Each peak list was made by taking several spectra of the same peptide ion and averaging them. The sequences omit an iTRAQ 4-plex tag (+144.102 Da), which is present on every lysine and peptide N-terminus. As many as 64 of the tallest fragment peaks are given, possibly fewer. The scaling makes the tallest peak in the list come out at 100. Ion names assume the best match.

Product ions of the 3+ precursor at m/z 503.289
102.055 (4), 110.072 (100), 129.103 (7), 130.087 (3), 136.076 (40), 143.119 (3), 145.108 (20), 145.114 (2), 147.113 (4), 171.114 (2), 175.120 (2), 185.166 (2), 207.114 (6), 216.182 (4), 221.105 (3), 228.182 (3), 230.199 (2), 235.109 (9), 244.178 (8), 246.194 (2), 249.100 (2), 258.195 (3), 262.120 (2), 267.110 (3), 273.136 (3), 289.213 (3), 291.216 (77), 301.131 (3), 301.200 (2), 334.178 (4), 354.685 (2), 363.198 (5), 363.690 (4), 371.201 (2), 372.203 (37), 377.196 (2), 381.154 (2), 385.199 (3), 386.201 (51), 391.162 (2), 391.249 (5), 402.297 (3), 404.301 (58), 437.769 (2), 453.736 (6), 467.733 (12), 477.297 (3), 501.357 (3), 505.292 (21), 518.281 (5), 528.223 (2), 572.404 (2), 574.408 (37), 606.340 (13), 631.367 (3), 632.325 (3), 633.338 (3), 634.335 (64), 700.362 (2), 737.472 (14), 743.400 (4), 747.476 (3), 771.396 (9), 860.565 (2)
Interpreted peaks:
102.055 → imm(E)
110.072 → imm(H)
136.076 → imm(Y)
143.119 → internal AV-CO
145.108 → cleaved tag
171.114 → internal AV
207.114 → internal YA-CO
216.182 → a(1)
235.109 → internal YA
244.178 → b(1)
249.100 → internal EH-H2O
262.120 → internal FN
267.110 → internal EH
273.136 → internal HY-CO
291.216 → y(1)
301.131 → internal HY
334.178 → internal YAV
377.196 → b(5)-H2O 2+
381.154 → internal NEH
386.201 → b(5) 2+
391.162 → internal FNE
391.249 → b(2)
404.301 → y(2)
437.769 → y(6) 2+
467.733 → b(6) 2+
477.297 → a(3)
505.292 → b(3)
528.223 → internal FNEH
574.408 → y(4)
606.340 → a(4)
634.335 → b(4)
737.472 → y(5)
743.400 → a(5)
771.396 → b(5)
Call: VFNEHYAVIK
Assignment confidence: 99%
Other candidates: none found
Monoisotopic mass: 1506.8438 Da
Share of listed intensity explained: 83%
Residues whose order the peaks leave open: A7-V8

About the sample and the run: Derived from Plasmodium falciparum. Fragmentation was done with HCD.